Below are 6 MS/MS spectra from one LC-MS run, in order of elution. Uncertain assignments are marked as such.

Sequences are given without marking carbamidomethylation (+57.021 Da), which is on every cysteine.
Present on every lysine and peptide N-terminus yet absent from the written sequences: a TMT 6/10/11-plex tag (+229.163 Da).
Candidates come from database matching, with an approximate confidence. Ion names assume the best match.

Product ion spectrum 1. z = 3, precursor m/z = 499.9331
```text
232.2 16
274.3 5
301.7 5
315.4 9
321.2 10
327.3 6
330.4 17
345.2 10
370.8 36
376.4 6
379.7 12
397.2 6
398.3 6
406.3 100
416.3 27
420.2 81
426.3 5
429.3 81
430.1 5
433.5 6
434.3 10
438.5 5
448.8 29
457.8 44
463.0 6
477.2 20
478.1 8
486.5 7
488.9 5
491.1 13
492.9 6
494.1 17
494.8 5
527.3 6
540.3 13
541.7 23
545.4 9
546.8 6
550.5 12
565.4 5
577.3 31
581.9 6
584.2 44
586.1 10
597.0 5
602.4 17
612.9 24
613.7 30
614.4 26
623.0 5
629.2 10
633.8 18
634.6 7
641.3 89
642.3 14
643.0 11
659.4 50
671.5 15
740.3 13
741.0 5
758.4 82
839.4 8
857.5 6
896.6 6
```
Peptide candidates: unassigned

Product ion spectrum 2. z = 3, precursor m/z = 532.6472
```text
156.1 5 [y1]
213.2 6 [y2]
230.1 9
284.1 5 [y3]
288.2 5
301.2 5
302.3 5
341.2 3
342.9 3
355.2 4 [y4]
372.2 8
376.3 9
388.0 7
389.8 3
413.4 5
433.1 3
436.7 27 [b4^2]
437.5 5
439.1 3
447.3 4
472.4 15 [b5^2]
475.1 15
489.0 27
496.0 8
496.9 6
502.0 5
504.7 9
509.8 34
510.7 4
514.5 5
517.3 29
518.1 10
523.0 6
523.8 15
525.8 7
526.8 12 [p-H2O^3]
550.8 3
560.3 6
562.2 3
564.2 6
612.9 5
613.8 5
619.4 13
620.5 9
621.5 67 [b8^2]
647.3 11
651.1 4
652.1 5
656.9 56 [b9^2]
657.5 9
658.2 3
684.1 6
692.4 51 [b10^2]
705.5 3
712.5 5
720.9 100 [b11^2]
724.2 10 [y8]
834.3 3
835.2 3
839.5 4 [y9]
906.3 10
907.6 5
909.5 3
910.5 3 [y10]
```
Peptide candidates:
* KVADALANAAGH, 99%
Precursor mass error: +0.1 ppm

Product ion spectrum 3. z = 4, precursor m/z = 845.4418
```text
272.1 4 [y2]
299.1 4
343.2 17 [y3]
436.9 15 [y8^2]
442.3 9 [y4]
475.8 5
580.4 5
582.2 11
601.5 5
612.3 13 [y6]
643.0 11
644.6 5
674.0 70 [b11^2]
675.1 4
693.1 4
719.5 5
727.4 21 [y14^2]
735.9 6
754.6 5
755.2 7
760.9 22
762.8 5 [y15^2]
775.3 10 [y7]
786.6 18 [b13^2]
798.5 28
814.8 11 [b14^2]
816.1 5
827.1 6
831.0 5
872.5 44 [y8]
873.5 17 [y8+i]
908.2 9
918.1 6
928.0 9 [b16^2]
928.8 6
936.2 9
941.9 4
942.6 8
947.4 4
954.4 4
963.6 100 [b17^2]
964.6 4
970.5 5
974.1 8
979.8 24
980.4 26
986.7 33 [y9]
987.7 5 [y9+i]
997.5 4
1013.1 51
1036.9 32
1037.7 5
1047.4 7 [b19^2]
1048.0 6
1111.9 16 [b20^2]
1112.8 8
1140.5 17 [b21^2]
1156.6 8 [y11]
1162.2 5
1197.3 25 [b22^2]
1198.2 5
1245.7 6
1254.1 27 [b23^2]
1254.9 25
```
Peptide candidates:
* AGGSN[+0.9840]GGSGNKPQGPEAPAEGLNPYGLVAPR, 40%
* AGGSNGGSGN[+0.9840]KPQGPEAPAEGLNPYGLVAPR, 35%
The fragments leave the site open.

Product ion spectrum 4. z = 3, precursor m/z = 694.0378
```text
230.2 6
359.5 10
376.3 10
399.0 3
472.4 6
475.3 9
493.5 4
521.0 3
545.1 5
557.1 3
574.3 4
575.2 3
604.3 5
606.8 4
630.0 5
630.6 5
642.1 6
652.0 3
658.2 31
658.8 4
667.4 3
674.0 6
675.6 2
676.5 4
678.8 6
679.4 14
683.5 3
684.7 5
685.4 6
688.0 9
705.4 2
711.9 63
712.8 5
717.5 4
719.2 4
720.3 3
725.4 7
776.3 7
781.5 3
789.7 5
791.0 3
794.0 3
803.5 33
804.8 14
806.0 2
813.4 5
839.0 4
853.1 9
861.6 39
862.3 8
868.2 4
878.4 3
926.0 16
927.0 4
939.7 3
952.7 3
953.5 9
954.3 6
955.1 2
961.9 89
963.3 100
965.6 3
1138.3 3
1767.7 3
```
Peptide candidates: not identified

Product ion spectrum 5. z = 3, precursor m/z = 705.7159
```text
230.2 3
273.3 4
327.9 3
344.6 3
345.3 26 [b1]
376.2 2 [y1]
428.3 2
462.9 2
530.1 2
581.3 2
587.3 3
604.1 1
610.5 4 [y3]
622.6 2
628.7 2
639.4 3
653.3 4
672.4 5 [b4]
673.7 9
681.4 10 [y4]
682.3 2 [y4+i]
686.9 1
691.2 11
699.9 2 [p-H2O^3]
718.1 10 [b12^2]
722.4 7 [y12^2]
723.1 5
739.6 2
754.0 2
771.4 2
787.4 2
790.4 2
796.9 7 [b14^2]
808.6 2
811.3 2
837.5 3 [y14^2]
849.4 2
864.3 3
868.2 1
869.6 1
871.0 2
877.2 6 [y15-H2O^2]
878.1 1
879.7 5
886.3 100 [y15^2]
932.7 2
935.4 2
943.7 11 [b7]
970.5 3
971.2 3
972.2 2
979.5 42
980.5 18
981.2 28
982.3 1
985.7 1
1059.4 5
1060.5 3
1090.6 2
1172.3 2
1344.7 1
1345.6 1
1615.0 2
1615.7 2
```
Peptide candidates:
* DPTEVTAIGAVEASFK with a sodium ion in place of a proton (+21.982 Da); the site is not settled, 90%

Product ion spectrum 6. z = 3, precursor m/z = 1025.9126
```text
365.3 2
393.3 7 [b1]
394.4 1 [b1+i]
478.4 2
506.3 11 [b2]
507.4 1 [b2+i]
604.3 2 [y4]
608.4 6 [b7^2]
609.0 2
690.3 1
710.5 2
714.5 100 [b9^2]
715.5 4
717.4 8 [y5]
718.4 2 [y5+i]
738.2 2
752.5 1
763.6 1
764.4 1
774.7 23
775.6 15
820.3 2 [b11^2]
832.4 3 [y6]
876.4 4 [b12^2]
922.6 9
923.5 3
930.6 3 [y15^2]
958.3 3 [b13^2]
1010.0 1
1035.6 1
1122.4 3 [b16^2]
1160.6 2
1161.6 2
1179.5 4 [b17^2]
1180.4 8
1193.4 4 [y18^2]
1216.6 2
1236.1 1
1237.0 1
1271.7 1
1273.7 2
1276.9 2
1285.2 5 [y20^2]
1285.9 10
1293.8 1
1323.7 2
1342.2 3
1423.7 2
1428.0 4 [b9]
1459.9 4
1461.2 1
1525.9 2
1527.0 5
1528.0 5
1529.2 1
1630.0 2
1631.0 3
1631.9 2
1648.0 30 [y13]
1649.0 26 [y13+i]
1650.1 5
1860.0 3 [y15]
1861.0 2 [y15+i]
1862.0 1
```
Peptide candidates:
* YLPSPAKPDPNLYNTLDLNGGK picked at isotope +1, 99%

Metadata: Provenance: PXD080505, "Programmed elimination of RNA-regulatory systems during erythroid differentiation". The study's record names Homo sapiens and Mus musculus. Sorted reticulocytes lysed in urea, reduced/alkylated, chloroform-methanol precipitated, Trypsin/LysC digested, TMT labeled, pooled, basic pH reversed-phase fractionated (12 fractions), nanoLC on Accucore C18, Orbitrap Lumos/Ascend with FAIMS in SPS-MS3 mode. Recorded for this sample: material: sorted blood reticulocytes; method: TMT multiplexed, SPS-MS3 with FAIMS; fraction: BPRP fraction 03. Proteolytic enzyme: trypsin. For these spectra the fragmentation method was CID. The fragment scans are low resolution (about ±0.5 m/z).